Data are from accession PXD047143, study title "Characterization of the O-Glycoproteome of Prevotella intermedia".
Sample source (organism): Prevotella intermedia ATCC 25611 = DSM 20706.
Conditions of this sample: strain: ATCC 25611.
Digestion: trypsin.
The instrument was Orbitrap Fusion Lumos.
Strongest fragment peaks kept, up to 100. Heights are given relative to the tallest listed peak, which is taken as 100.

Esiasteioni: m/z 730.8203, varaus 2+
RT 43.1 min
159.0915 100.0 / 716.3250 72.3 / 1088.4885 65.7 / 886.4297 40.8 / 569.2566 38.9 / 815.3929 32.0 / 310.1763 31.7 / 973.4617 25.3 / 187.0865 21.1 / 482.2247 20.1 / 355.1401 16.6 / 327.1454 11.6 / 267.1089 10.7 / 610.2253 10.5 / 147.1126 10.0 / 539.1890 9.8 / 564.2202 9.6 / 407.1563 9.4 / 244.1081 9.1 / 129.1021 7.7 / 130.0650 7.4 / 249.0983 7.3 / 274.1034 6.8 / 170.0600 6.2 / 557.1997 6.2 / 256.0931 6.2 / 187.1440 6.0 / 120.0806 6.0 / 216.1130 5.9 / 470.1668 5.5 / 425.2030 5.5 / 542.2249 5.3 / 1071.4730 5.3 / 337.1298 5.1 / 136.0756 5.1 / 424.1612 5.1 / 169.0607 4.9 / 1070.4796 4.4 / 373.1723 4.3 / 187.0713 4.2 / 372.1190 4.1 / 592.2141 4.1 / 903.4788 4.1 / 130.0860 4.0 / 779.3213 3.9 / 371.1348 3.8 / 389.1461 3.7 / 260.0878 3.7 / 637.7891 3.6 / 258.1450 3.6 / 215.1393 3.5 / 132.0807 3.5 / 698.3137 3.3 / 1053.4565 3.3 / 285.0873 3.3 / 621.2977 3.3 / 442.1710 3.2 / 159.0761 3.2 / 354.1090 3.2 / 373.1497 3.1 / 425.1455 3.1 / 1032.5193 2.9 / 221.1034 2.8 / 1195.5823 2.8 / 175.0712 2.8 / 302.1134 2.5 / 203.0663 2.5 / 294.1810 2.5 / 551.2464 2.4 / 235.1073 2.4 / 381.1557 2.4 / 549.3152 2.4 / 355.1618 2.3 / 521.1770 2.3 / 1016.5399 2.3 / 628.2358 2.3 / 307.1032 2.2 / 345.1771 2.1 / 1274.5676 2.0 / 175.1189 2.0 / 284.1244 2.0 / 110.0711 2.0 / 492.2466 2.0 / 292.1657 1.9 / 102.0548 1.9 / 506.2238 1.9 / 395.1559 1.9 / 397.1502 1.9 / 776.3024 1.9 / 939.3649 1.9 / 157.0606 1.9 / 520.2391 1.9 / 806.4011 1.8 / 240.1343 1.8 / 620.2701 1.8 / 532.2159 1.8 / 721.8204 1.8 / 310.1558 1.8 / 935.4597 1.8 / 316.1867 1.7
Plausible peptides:
1) EGWN[+0.9840]SAVFSGDYK - 99%
Elemental formula: C66H89N15O23
Calculated mass: 1459.6256 Da
Mass error: +0.3 ppm
Explained intensity: 73%
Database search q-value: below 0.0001
Explained peaks: 102.0548 a1; 120.0806 Imm-F; 129.1021 y1-H2O; 130.0860 y1-NH3; 136.0756 Imm-Y; 147.1126 y1; 159.0761 a2; 159.0915 Imm-W; 169.0607 b2-H2O; 175.0712 int. N[+0.9840]S-CO; 187.0713 b2; 203.0663 int. N[+0.9840]S; 216.1130 int. GW-CO; 235.1073 int. FS; 240.1343 int. SAV-H2O; 244.1081 int. GW; 256.0931 int. N[+0.9840]SA-H2O; 258.1450 int. SAV; 260.0878 int. SGD; 274.1034 int. N[+0.9840]SA; 292.1657 y2-H2O; 302.1134 int. WN[+0.9840]; 310.1763 y2; 355.1401 b3-H2O; 371.1348 int. WN[+0.9840]S-H2O; 373.1497 b3; 373.1723 int. N[+0.9840]SAV; 389.1461 int. WN[+0.9840]S; 407.1563 int. FSGD; 425.2030 y3; 470.1668 b4-H2O; 482.2247 y4; 551.2464 y5-H2O; 557.1997 b5-H2O; 569.2566 y5; 628.2358 b6-H2O; 637.7891 y11²⁺; 698.3137 y6-H2O; 716.3250 y6; 721.8204 parent-H2O²⁺; 815.3929 y7; 886.4297 y8; 973.4617 y9; 1070.4796 y10-H2O; 1088.4885 y10; 1274.5676 y11